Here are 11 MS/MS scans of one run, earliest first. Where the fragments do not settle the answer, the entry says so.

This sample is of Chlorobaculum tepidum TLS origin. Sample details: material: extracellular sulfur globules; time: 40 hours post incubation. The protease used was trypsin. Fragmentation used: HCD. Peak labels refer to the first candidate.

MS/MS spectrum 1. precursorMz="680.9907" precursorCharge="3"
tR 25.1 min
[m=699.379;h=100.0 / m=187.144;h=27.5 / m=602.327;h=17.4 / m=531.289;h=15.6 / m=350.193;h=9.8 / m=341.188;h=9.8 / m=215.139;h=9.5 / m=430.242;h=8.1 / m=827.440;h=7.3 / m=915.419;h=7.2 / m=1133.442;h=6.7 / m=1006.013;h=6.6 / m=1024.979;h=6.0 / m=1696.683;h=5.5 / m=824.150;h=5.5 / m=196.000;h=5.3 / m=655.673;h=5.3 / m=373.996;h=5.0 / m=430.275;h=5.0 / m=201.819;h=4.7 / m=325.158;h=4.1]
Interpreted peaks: none
Interpretation: unidentified

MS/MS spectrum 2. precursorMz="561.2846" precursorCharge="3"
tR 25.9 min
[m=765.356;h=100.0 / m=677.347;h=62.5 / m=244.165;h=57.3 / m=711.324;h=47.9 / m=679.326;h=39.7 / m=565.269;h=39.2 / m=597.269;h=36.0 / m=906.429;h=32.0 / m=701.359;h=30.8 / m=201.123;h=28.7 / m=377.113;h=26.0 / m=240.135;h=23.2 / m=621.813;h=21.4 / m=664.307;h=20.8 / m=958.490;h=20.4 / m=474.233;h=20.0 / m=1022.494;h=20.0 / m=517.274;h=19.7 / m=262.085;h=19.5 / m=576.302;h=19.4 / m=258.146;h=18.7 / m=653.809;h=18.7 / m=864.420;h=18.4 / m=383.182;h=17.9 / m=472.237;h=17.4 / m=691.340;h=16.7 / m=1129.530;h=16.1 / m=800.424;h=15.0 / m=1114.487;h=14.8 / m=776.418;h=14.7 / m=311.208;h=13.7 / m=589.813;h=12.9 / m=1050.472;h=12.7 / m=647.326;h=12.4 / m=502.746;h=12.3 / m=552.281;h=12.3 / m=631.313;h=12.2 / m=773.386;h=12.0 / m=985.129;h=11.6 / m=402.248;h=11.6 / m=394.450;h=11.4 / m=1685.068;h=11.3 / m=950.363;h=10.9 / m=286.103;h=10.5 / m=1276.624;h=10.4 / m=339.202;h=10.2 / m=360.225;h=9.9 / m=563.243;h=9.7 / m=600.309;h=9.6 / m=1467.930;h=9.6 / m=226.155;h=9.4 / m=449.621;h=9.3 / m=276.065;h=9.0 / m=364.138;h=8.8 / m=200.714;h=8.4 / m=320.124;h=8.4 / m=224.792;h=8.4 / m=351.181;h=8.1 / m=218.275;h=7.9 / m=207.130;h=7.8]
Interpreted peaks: none
Interpretation: no reliable match
Several fragments fit a peptide of similar m/z: VGTVTM[Oxidation]DQVR (2+, m/z 561.28): b3 258.146; y3 402.248; y4 517.274; y5 664.307; y6 765.356; y7 864.420; y9 1022.494

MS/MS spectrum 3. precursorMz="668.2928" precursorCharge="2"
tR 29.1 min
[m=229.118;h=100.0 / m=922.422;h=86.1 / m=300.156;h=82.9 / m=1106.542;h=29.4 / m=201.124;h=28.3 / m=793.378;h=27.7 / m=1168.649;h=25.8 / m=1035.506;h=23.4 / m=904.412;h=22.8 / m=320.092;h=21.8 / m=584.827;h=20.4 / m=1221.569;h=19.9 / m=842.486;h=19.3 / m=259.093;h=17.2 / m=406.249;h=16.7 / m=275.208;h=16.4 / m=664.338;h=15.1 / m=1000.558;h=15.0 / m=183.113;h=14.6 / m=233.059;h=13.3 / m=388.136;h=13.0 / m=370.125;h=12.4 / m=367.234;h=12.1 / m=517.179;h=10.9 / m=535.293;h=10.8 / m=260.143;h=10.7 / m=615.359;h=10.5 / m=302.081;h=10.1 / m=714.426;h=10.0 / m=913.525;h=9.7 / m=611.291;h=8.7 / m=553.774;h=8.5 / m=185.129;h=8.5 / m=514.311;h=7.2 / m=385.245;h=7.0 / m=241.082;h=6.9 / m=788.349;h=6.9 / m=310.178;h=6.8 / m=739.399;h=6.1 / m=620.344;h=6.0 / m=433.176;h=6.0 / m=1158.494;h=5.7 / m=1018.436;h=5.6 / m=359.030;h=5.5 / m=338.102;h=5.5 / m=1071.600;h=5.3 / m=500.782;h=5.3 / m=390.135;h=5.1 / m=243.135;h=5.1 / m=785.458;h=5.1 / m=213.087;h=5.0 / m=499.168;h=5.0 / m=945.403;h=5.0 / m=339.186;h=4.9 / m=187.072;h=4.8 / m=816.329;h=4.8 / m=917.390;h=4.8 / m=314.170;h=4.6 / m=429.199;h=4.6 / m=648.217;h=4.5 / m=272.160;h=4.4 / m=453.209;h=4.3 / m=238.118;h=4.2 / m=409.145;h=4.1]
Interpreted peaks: y2 310.178; y6 788.349; y7 917.390; y8 1018.436; y10-CH4SO 1158.494
Interpretation: IGM[Oxidation]TEAYDEYK
Posterior probability: 0.80
Could also be: none of these (0.20)

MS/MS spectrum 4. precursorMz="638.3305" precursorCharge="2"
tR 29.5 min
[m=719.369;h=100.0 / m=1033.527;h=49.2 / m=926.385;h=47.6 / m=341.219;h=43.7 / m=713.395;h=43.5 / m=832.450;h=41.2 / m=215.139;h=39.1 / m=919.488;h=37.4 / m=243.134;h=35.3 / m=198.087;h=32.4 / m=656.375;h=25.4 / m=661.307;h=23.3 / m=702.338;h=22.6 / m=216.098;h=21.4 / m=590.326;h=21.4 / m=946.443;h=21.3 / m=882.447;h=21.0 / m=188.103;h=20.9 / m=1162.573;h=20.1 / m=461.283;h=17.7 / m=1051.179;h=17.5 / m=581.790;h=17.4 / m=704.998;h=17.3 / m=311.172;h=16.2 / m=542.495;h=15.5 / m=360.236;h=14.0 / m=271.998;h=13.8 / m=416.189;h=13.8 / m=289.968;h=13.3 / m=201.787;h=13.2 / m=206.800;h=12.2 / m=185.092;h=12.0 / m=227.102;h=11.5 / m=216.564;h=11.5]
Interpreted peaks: none
Interpretation: no reliable match

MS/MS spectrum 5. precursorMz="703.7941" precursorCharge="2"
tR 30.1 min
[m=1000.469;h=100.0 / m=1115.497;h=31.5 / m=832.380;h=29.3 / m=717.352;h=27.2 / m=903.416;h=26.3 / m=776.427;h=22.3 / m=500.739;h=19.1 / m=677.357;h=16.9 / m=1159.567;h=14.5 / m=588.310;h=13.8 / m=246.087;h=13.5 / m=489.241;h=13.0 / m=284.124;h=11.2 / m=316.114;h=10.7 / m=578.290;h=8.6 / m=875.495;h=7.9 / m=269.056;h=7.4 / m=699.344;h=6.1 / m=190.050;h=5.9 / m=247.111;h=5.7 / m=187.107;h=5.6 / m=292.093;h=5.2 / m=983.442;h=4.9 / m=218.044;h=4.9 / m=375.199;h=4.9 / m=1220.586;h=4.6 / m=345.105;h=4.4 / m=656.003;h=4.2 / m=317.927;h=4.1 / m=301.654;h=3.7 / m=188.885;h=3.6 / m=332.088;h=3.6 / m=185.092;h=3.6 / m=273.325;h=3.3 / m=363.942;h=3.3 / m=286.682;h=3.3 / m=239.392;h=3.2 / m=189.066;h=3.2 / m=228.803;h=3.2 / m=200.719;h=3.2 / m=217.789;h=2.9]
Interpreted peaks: none
Interpretation: unidentified

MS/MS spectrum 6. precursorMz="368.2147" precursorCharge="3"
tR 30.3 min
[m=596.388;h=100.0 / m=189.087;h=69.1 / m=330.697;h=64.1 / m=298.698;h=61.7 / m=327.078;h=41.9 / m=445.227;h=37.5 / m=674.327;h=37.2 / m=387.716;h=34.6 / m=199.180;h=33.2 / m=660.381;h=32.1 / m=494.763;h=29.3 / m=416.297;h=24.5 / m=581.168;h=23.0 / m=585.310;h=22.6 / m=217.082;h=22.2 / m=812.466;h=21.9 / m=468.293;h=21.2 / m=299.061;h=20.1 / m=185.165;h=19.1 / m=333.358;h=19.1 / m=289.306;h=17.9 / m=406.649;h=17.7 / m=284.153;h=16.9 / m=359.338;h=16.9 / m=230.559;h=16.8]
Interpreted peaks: none
Interpretation: no peptide assigned

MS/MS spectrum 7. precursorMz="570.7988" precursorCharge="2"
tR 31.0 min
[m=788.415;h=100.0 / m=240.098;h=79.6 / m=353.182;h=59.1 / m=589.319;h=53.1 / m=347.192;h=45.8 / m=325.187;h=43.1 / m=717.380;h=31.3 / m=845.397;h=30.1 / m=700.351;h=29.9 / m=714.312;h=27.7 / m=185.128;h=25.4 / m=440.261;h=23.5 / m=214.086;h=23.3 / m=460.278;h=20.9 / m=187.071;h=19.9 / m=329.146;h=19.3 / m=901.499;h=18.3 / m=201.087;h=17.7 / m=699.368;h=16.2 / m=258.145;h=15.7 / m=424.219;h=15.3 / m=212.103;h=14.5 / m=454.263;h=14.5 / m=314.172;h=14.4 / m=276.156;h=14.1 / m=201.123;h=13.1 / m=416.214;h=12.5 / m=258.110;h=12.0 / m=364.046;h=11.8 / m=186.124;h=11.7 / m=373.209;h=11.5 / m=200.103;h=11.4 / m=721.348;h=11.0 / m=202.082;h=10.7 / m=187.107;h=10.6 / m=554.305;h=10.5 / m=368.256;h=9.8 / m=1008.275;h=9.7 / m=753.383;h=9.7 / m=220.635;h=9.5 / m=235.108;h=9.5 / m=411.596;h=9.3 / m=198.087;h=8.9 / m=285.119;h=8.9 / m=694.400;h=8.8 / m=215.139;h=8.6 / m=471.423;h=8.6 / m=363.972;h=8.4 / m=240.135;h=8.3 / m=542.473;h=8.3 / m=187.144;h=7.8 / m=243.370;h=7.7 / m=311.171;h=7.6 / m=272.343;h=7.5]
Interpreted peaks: none
Interpretation: unknown

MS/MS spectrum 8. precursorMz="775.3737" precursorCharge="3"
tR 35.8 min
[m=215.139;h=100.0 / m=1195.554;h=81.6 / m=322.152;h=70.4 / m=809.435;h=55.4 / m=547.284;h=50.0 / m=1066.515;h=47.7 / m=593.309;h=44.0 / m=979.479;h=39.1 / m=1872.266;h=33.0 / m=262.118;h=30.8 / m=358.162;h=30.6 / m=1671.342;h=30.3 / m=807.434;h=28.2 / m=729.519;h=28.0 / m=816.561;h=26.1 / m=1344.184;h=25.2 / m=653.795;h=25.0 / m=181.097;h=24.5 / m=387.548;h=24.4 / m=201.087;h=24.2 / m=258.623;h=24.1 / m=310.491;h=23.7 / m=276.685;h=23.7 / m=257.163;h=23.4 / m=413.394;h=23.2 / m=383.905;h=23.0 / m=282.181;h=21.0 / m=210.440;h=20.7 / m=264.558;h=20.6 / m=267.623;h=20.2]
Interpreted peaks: none
Interpretation: none found

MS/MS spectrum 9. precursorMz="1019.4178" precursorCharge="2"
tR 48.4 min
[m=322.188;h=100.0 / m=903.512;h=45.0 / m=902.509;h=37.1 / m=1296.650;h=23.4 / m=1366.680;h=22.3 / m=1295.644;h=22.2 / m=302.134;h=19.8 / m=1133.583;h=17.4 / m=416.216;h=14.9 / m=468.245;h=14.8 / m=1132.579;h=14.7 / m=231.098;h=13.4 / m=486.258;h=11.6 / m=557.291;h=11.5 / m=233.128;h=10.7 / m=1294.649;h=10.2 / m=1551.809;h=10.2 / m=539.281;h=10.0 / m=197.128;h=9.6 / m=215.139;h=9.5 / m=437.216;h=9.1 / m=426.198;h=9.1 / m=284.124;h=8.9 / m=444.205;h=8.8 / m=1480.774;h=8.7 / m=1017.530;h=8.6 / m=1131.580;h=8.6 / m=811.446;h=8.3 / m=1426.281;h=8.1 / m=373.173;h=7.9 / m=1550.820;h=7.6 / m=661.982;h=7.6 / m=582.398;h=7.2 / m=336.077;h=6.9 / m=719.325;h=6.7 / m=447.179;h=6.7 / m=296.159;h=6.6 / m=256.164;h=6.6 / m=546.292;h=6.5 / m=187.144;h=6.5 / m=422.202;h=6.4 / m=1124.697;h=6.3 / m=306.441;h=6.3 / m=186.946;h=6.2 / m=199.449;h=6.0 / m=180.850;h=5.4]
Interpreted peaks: none
Interpretation: no confident match

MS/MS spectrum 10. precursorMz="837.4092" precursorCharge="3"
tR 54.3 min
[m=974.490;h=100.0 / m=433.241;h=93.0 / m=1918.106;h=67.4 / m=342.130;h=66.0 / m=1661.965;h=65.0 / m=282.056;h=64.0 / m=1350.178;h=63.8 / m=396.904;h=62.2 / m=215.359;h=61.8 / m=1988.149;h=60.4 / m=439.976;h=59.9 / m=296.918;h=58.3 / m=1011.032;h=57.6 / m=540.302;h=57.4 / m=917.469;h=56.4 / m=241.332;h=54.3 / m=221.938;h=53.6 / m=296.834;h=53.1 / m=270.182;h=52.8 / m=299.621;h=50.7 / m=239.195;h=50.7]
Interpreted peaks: none
Interpretation: no peptide assigned

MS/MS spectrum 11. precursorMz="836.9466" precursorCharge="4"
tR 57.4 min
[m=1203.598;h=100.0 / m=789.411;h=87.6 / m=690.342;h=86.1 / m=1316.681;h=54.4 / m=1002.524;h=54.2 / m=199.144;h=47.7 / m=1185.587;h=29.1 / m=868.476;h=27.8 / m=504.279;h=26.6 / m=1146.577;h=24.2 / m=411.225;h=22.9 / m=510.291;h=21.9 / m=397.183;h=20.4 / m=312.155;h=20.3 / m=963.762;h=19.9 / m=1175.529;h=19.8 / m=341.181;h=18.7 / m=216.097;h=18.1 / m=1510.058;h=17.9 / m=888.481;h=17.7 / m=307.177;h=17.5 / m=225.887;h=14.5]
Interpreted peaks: none
Interpretation: not identified